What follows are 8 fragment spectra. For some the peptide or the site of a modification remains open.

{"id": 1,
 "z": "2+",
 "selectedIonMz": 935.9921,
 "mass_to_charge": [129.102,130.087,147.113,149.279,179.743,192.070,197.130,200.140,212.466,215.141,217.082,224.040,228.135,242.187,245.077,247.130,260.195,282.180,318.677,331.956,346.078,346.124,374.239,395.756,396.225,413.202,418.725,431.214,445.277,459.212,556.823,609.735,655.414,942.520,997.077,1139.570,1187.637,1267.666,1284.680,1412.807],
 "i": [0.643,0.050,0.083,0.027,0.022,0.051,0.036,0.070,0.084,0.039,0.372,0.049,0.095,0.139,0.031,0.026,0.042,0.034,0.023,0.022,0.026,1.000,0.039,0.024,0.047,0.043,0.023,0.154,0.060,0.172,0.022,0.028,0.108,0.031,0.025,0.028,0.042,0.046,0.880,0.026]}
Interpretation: TDEIKPSGTGE(me)SPLANIK, good
Mass error: +0.7 ppm
Marked peaks: 147.11 -> y1; 260.20 -> y2; 374.24 -> y3; 445.28 -> y4; 655.41 -> y6; 942.52 -> y9; 1187.64 -> y12; 1284.68 -> y13; 217.08 -> b2; 346.12 -> b3; 459.21 -> b4; 129.10 -> y1-H2O; 130.09 -> y1-NH3; 242.19 -> y2-H2O; 1267.67 -> y13-NH3; 431.21 -> a4; 200.14 -> internal NI-CO; 228.14 -> internal NI; 245.08 -> internal DE; 282.18 -> internal PLA; 396.23 -> internal PLAN

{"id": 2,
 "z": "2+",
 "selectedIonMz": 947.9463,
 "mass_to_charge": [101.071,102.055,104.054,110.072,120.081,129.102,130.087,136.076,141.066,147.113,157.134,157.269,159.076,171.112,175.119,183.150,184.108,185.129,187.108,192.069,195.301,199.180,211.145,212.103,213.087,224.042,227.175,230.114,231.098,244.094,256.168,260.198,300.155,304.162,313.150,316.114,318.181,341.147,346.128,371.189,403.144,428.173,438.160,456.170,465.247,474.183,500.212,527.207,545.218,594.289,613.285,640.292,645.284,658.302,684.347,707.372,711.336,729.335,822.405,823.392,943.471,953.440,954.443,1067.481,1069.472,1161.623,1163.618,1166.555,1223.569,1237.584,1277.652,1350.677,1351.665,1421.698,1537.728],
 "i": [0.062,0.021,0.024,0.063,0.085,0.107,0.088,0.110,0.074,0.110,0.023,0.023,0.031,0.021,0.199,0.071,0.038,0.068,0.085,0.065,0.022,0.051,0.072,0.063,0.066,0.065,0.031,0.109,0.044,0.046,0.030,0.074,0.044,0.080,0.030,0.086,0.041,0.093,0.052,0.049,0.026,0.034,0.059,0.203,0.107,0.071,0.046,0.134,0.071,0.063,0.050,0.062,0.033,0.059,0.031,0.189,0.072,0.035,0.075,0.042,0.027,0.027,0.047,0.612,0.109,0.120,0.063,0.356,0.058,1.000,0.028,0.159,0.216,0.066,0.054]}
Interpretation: AGTEDALAVNMDLEFE(me)R, fair; AGTEDALAVNMDLE(me)FER, speculative
Same sequence; the site is what is uncertain.
Marked peaks (best match): 175.12 -> y1; 318.18 -> y2; 465.25 -> y3; 594.29 -> y4; 707.37 -> y5; 822.41 -> y6; 953.44 -> y7; 1067.48 -> y8; 1166.56 -> y9; 1237.58 -> y10; 1350.68 -> y11; 1421.70 -> y12; 230.11 -> b3; 474.18 -> b5; 545.22 -> b6; 658.30 -> b7; 729.34 -> b8; 212.10 -> b3-H2O; 341.15 -> b4-H2O; 456.17 -> b5-H2O; 527.21 -> b6-H2O; 640.29 -> b7-H2O; 711.34 -> b8-H2O; 101.07 -> a2; 141.07 -> internal GT-H2O; 157.13 -> internal AL-CO; 159.08 -> internal GT; 171.11 -> internal AV; 185.13 -> internal AL; 213.09 -> internal TE-H2O; 231.10 -> internal TE; 256.17 -> internal ALA; 300.16 -> internal DAL; 316.11 -> internal EDA; 403.14 -> internal GTED; 102.06 -> imm E; 104.05 -> imm M; 120.08 -> imm F

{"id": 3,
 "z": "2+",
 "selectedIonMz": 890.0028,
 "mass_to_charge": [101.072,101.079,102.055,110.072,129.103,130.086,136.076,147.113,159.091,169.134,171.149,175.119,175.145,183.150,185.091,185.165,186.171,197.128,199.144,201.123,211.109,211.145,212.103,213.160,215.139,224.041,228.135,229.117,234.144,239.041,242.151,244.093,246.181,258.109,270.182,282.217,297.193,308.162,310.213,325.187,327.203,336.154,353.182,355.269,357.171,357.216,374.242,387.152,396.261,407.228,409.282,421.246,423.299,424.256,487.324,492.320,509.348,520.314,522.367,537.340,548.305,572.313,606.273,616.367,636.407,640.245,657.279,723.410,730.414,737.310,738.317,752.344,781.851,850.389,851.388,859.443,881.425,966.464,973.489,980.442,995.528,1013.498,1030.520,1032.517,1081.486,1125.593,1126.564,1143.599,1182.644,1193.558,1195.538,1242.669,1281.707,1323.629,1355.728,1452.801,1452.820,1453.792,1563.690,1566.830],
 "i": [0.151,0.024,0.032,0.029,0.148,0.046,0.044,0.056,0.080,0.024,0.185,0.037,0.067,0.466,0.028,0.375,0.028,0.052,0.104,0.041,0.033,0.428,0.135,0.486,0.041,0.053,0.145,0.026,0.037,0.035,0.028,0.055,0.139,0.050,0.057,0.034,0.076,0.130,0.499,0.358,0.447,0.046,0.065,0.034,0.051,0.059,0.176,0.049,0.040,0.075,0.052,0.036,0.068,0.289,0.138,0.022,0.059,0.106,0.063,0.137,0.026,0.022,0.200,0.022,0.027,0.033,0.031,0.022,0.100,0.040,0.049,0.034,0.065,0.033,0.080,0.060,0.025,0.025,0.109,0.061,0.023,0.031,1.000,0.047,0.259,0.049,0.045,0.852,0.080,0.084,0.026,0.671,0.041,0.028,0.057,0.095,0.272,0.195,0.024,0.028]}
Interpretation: no reliable match

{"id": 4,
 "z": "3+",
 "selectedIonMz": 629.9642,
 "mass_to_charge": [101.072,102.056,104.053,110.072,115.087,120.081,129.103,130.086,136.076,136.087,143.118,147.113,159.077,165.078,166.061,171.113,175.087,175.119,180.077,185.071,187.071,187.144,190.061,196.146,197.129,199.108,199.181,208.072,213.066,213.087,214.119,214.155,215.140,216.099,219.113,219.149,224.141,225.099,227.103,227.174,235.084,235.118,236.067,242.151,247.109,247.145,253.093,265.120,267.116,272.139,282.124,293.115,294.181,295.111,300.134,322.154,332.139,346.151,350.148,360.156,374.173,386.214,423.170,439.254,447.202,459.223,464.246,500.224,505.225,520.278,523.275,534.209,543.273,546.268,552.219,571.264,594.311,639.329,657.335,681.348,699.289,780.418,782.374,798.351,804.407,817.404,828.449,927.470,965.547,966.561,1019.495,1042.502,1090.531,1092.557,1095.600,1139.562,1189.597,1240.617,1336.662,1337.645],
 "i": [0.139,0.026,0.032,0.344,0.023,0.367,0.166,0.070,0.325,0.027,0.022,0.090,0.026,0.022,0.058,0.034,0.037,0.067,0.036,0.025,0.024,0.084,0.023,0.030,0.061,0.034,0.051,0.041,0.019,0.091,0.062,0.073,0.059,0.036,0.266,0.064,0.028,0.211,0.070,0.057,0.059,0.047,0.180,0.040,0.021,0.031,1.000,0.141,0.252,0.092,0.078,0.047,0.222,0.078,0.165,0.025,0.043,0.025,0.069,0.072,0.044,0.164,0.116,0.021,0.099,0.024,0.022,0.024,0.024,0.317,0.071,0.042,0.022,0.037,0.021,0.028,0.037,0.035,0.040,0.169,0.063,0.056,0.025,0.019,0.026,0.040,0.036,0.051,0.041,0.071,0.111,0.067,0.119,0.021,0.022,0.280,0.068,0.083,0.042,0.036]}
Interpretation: DHPW(ox)FVASQFHPEFK, fair
Marked peaks: 147.11 -> y1; 294.18 -> y2; 520.28 -> y4; 657.34 -> y5; 804.41 -> y6; 1019.50 -> y8; 1090.53 -> y9; 1189.60 -> y10; 1336.66 -> y11; 253.09 -> b2; 350.15 -> b3; 552.22 -> b4; 699.29 -> b5; 798.35 -> b6; 129.10 -> y1-H2O; 130.09 -> y1-NH3; 639.33 -> y5-H2O; 235.08 -> b2-H2O; 332.14 -> b3-H2O; 534.21 -> b4-H2O; 225.10 -> a2; 322.15 -> a3; 374.17 -> internal PEF; 447.20 -> internal PW(ox)F; 500.22 -> internal SQFH; 546.27 -> internal PW(ox)FV; 101.07 -> imm Q; 102.06 -> imm E; 110.07 -> imm H; 120.08 -> imm F

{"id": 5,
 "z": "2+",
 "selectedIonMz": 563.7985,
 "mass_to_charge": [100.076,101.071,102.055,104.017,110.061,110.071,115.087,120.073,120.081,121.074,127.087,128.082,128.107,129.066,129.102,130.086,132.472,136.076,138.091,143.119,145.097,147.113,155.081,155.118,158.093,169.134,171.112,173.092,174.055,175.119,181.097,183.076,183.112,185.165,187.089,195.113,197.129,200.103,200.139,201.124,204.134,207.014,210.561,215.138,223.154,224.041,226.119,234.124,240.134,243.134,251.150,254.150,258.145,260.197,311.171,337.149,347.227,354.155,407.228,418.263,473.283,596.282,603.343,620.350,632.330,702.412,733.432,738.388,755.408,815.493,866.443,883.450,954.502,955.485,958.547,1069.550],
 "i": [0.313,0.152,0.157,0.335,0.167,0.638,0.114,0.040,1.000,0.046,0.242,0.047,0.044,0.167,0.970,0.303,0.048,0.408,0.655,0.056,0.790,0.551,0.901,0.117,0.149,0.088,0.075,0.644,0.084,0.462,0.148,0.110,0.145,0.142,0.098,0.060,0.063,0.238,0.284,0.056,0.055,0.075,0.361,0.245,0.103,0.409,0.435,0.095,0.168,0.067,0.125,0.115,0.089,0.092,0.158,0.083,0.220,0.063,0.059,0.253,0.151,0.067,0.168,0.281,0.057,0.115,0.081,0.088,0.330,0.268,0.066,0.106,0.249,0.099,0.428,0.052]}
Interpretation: ATAQW(kyn)FASIK, good
Mass error: +0.5 ppm
Marked peaks: 147.11 -> y1; 260.20 -> y2; 347.23 -> y3; 418.26 -> y4; 755.41 -> y6; 954.50 -> y8; 173.09 -> b2; 129.10 -> y1-H2O; 130.09 -> y1-NH3; 738.39 -> y6-NH3; 866.44 -> y7-NH3; 155.08 -> b2-H2O; 226.12 -> b3-H2O; 145.10 -> a2; 101.07 -> imm Q; 120.08 -> imm F

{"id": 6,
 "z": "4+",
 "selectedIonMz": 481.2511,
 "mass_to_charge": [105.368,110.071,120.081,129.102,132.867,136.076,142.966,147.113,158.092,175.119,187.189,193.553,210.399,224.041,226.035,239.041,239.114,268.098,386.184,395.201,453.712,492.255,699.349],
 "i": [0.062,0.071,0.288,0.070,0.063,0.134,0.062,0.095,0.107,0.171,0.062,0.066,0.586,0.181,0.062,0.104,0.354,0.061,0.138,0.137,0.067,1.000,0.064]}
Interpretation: THFALEKEDFVLPGYR, good
Mass error: +1.0 ppm
Marked peaks: 175.12 -> y1; 395.20 -> y3; 492.26 -> y4; 239.11 -> b2; 386.18 -> b3; 699.35 -> b6; 158.09 -> y1-NH3; 110.07 -> imm H; 120.08 -> imm F; 136.08 -> imm Y

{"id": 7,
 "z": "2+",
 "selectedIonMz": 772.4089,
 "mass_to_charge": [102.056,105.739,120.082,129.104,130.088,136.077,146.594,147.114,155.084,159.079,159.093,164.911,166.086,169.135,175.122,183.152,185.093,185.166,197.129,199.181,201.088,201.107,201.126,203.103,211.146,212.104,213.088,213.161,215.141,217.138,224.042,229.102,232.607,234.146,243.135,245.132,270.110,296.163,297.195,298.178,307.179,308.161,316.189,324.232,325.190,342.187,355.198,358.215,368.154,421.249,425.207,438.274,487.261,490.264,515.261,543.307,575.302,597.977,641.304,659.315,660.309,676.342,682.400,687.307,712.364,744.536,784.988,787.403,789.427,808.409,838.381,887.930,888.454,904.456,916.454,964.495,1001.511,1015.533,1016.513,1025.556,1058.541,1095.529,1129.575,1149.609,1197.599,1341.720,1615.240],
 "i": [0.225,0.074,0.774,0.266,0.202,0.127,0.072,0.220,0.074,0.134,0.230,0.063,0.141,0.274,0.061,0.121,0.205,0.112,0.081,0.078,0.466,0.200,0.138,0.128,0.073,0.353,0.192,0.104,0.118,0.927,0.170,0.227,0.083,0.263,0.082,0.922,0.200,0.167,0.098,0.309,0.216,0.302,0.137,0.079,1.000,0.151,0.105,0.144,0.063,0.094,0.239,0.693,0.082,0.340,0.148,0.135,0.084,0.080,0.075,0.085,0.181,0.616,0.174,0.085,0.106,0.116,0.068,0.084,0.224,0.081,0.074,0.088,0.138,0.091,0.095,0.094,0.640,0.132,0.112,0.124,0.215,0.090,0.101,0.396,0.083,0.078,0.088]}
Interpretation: TTLVDQLLHQAGTF, fair
Marked peaks: 166.09 -> y1; 660.31 -> y6; 1129.58 -> y10; 1341.72 -> y12; 203.10 -> b2; 316.19 -> b3; 1149.61 -> b10; 185.09 -> b2-H2O; 298.18 -> b3-H2O; 641.30 -> b6-NH3; 120.08 -> imm F

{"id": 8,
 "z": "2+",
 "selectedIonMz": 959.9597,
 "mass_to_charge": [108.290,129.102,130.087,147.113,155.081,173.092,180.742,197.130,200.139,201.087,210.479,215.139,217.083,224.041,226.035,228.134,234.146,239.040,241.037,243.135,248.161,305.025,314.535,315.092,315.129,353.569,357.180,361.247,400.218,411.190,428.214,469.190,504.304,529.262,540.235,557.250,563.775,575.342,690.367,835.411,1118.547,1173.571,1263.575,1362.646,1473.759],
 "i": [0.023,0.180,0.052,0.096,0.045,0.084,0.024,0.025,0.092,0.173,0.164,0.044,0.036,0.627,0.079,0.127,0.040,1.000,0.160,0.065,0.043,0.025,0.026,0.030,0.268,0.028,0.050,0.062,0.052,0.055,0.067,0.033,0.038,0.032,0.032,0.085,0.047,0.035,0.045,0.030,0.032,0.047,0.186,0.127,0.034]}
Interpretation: no peptide assigned

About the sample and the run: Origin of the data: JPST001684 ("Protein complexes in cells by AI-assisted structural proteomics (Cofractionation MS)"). Sample origin: Bacillus subtilis subsp. subtilis str. 168. Protein cleavage by trypsin. These spectra were measured on Q Exactive.